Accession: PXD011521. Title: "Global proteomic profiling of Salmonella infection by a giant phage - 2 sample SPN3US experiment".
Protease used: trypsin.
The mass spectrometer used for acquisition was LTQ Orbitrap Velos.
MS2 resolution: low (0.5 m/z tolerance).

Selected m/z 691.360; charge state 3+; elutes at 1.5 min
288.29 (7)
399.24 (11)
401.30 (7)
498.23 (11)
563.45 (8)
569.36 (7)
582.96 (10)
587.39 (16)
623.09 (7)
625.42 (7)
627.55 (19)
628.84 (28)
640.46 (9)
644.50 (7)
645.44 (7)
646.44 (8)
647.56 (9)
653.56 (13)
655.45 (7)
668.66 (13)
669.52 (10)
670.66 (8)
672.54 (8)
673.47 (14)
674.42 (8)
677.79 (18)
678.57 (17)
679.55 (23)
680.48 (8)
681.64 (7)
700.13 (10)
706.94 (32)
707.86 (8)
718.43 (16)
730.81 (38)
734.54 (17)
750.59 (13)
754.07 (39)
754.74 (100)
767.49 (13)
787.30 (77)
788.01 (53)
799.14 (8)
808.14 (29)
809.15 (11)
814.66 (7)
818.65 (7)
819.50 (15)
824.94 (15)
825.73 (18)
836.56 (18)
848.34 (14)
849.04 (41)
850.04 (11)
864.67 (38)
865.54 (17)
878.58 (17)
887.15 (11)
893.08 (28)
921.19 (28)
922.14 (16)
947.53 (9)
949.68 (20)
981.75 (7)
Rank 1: VAQGAQLVQETGATMDAILR (prob. 90%)
Mods: none
Molecular formula: C87H150N26O30S
Share of listed intensity explained: 23%
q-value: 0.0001
Explained peaks: y2 +LR 288.29, y3 +I 401.30, y5 +DA 587.39, y6 +M 718.43, y7 +T 819.50, y9 +GA 947.53, y12++ +QET 653.56, b8 767.49, b11++ +QET 563.45, b13++ +GA 627.55, b14++ +T 677.79, b17++ +MDA 836.56, b18++ +I 893.08, b19++ +L 949.68, y5-H2O 569.36, y12-H2O++ 644.50, y15-H2O++ 814.66, b12-H2O++ 582.96, b15-H2O++ 734.54